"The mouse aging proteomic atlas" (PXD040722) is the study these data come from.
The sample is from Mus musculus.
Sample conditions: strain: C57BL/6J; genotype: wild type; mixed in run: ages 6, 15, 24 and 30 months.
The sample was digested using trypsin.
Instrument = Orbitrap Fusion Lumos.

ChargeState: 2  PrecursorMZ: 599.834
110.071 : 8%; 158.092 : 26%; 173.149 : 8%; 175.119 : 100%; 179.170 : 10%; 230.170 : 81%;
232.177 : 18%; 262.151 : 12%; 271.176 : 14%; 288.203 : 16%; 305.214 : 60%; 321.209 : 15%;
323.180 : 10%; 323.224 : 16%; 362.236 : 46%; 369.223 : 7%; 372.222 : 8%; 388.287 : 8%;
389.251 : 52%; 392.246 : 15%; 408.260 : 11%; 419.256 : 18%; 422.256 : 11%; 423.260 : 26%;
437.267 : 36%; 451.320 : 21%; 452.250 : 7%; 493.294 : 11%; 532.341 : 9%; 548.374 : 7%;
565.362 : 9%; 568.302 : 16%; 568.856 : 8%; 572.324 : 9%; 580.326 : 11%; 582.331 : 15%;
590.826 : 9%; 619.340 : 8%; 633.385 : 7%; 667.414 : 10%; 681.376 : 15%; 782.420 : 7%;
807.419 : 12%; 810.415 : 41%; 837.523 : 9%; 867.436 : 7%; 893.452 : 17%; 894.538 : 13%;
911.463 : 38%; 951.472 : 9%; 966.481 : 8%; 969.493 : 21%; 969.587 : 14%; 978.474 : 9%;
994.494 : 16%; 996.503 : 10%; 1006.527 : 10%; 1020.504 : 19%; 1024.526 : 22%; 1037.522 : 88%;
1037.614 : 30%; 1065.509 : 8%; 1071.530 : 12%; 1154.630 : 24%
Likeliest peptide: (tmtpro)-STSTETLR
Assignment confidence: 0.99
Monoisotopic mass: 1197.6526 Da
Explained intensity: 38%
Bonds covered: 7 of 7
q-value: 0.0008
Source protein: DALR anticodon-binding domain-containing protein 3 (Dalrd3, Q6PJN8)
Species: Mus musculus
Neutral mass: 1197.653 Da
Marked peaks:
ion	m/z
y1	175.119
intact tag	305.214
y3	389.251
b5	810.415
b6	911.463
y1-NH3	158.092
b6-H2O	893.452
y2	288.203
b1	392.246
b4	681.376
y2-NH3	271.176
y7	807.419
b3	580.326
b2	493.294
b7-H2O	1006.527
precursor-H2O++	590.826
y3-NH3	372.222
y5	619.340
a5	782.420